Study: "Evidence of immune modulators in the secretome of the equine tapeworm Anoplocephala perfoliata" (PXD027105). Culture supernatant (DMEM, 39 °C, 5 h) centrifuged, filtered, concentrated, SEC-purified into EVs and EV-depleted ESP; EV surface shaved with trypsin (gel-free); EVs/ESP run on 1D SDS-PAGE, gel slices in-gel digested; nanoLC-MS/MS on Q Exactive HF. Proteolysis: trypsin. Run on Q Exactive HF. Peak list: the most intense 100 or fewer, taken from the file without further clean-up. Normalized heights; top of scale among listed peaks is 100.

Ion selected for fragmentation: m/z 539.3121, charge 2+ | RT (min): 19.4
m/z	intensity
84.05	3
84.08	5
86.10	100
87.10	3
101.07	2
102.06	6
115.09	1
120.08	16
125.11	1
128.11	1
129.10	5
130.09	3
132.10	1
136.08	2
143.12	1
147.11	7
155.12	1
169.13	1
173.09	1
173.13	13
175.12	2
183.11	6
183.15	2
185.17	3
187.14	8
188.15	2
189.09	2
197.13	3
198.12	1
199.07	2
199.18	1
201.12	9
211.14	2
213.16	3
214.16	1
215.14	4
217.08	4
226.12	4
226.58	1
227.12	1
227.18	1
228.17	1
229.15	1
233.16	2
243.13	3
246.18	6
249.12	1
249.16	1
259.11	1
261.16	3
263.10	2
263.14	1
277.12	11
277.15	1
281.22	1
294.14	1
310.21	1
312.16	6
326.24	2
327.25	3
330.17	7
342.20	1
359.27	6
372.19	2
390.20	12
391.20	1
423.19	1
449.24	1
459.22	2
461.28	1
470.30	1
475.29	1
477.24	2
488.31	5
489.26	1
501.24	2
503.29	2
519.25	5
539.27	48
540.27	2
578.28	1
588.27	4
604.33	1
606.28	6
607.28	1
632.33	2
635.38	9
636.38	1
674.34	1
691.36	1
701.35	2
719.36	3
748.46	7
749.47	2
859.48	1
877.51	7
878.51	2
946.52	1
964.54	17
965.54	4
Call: SIFIEEIVK (prob. 80%)
Precursor neutral mass: 1076.610 Da
What each peak is:
E-H2O immonium: 84.05
K-NH3 immonium: 84.08
L/I immonium: 86.10
L/I immonium+i: 87.10
E immonium: 102.06
F immonium: 120.08
y1-H2O: 129.10
y1-NH3: 130.09
y1: 147.11
a2: 173.13
b2-H2O: 183.11
internal IV-CO: 185.17
b2: 201.12
internal IV: 213.16
internal IE-CO: 215.14
y2-NH3: 229.15
internal IF-CO: 233.16
internal IE: 243.13
y2: 246.18
internal IF: 261.16
internal EIV: 342.20
y3: 359.27
internal FIE-H2O: 372.19
internal FIE: 390.20
internal FIE+i: 391.20
b4: 461.28
y4-H2O: 470.30
y4: 488.31
internal IFIE: 503.29
internal FIEE: 519.25
b6-H2O: 701.35
b6: 719.36
y7: 877.51
y7+i: 878.51